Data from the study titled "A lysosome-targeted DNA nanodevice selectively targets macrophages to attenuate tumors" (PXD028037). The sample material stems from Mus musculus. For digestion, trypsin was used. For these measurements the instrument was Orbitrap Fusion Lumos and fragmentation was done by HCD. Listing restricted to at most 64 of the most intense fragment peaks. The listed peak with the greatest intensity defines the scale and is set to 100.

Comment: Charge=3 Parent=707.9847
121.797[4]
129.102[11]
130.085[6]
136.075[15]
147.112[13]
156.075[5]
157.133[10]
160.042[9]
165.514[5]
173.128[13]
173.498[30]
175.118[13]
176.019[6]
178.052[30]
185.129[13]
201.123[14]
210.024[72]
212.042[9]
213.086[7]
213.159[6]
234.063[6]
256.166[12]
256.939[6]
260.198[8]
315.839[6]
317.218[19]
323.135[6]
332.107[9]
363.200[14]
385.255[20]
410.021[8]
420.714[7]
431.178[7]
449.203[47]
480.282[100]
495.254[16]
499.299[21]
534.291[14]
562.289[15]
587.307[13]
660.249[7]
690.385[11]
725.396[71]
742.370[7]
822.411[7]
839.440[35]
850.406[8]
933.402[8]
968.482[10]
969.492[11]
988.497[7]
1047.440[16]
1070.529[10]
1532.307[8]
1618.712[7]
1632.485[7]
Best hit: VTDDMYAEQTENPENPLR
Confidence in the match: 90%
Could also be: none
Modified residues: none; Elemental formula: C88H136N24O35S; Calculated mass: 2120.9321 Da; Precursor error: +0.1 ppm; Protein match: Transcriptional regulator QRICH1 (Qrich1, Q3UA37); Organism: Mus musculus; Observed mass: 2120.932 Da; Order not fixed by the main ion series: V1-T2, M5-T10, P13-E14, P16-L17
Fragment ions: 725.396 y6 | 839.440 y7 | 499.299 y4 | 385.255 y3 | 136.075 Y immonium | 201.123 b2 | 363.200 y6^2+ | 173.128 a2 | 175.118 y1 | 969.492 y8 isotope | 968.482 y8 | 332.107 internal TDD | 431.178 b4 | 822.411 y7-NH3